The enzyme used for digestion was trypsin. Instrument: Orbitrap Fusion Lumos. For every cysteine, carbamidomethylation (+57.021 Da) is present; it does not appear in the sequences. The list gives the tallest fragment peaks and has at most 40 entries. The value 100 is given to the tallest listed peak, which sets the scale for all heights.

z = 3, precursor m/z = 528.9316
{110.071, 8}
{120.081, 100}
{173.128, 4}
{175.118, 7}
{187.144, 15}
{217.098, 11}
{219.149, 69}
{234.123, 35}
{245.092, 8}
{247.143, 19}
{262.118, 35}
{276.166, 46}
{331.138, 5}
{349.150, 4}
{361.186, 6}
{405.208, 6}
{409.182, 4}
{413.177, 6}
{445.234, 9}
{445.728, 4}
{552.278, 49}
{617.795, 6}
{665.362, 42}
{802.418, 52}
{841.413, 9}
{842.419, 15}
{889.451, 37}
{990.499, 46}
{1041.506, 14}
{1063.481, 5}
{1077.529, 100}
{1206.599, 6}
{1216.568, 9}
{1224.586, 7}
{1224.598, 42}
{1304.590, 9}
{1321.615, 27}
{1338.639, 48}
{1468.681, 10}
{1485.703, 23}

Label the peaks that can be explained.
110.07: immonium H | 120.08: immonium F | 175.12: y1 | 219.15: a2 | 234.12: int FN-CO | 247.14: b2 | 262.12: int FN | 276.17: y2 | 331.14: int NFS-H2O | 349.15: int NFS | 361.19: b3 | 405.21: y3 | 413.18: int STSH | 552.28: y4 | 665.36: y5 | 802.42: y6 | 889.45: y7 | 990.50: y8 | 1077.53: y9 | 1224.60: y10 | 1321.62: y11-NH3 | 1338.64: y11 | 1468.68: y12-NH3 | 1485.70: y12

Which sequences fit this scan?
VFNFSTSHIFETR - 0.99